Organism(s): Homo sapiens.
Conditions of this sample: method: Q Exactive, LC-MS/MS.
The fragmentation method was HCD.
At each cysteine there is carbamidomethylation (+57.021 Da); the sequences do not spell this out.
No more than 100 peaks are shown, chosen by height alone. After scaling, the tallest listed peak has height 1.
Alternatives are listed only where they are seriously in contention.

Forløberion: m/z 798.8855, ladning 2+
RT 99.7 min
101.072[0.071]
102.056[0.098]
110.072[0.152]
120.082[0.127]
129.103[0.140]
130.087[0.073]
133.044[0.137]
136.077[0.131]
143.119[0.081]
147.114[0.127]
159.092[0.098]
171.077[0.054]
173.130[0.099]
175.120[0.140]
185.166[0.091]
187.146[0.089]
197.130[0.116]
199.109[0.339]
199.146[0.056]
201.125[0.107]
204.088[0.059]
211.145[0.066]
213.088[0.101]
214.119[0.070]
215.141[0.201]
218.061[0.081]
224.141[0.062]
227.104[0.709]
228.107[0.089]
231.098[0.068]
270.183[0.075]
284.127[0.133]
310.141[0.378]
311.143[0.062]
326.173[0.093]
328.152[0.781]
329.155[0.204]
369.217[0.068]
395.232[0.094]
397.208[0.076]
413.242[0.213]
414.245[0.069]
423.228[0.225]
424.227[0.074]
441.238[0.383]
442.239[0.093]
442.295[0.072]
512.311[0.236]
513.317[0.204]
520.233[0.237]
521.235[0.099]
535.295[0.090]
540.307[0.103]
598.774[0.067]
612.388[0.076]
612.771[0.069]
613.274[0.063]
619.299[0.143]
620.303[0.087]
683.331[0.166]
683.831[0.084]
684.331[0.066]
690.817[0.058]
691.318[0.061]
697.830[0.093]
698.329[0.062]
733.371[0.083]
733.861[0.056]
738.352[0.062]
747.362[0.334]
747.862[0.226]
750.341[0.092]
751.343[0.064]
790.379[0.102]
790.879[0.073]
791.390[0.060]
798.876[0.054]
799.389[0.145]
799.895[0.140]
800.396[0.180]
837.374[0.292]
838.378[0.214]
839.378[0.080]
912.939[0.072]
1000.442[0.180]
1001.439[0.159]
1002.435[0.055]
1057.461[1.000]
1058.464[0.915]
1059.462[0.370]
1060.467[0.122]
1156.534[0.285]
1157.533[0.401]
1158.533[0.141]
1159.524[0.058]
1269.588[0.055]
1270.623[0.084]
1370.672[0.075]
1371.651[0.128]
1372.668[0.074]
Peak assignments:
ion	m/z
y1 +R	175.12
y4 +GCQ	520.23
y5 +V	619.30
y6 +M	750.34
y7 +S	837.37
y8 +Y	1000.44
y9 +G	1057.46
y10 +V	1156.53
y12 +TL	1370.67
b2 +PE	227.10
b3 +T	328.15
b4 +L	441.24
b5 +V	540.31
b3-H2O	310.14
b4-H2O	423.23
a2	199.11
a4	413.24
a5	512.31
precursor-NH3++	790.38
int. TL-CO	187.15
int. TL-H2O	197.13
int. ET-H2O	213.09
int. TL	215.14
int. GC	218.06
int. ET	231.10
int. LVG	270.18
immonium Q	101.07
immonium E	102.06
immonium C(cam)	133.04
immonium Y	136.08
b2 13C	228.11
b3-H2O 13C	311.14
b3 13C	329.16
a4 13C	414.25
b4-H2O 13C	424.23
b4 13C	442.24
y4 13C	521.24
y5 13C	620.30
y6 13C	751.34
precursor-NH3++ 13C	790.88
y7 13C	838.38
y7 13C2	839.38
y8 13C	1001.44
y8 13C2	1002.44
y9 13C	1058.46
y9 13C2	1059.46
y9 13C3	1060.47
y10 13C	1157.53
y10 13C2	1158.53
Ranking:
1. PETLVGYSMVGCQR - very high, 99%
PTMs: only the fixed ones
Elemental formula: C67H109N19O22S2
Organism: Homo sapiens
Observed mass: 1595.756 Da